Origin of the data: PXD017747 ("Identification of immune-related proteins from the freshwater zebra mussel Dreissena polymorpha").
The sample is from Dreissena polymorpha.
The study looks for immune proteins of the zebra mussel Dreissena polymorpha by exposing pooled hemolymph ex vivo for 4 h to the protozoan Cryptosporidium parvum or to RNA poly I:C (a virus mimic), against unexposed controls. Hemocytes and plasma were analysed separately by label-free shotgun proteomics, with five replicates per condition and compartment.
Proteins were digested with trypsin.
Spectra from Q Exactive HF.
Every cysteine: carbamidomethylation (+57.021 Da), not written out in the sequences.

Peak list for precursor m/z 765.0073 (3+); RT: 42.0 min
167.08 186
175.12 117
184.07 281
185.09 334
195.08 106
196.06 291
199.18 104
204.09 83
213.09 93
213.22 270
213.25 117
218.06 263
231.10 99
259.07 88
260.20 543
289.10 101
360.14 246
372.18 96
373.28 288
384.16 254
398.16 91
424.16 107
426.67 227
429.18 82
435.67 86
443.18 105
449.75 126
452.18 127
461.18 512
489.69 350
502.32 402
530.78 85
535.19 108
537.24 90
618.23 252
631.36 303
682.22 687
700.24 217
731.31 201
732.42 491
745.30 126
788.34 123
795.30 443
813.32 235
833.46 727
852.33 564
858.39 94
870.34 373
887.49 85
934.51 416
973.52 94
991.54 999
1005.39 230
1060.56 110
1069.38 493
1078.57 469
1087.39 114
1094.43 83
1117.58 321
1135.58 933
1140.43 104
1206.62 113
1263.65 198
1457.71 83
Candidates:
  EM[Oxidation]GNHDLGCGAGSGTTTEEILK - 0.99
Modifications: oxidation on M2 | Monoisotopic mass: 2291.9998 Da | Matched intensity: 71% | Cleavages seen: 15 of 21 | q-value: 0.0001 | Protein match: Alpha-2-macroglobulin bait region domain-containing protein (DPMN_191534, A0A9D4BED0) | Residues: 608-629 | Taxon: Dreissena polymorpha | Neutral mass: 2292.000 Da
Matched peaks: 991.54: y(9); 1135.58: y(11); 833.46: y(7); 682.22: b(6)-H2O; 852.33: b(8)-H2O; 260.20: y(2); 1069.38: b(10)-H2O; 732.42: y(6); 1078.57: y(10); 795.30: b(7)-H2O; 934.51: y(8); 502.32: y(4); 870.34: b(8); 1117.58: y(11)-H2O; 631.36: y(5); 373.28: y(3); 218.06: internal GC; 360.14: internal TEE; 813.32: b(7); 426.67: b(8)-H2O^2+; 700.24: b(6); 1263.65: y(13); 1087.39: b(10); 1206.62: y(12); 1060.56: y(10)-H2O; 535.19: b(10)-H2O^2+; 424.16: internal GNHD; 1140.43: b(11)-H2O; 289.10: internal CGA; 231.10: internal TE; 372.18: internal EEI; 973.52: y(9)-H2O; 213.09: b(2)-CH4SO; 398.16: b(7)-H2O^2+; 259.07: b(2)-H2O; 435.67: b(8)^2+; 530.78: y(10)-H2O^2+; 1094.43: b(11)-CH4SO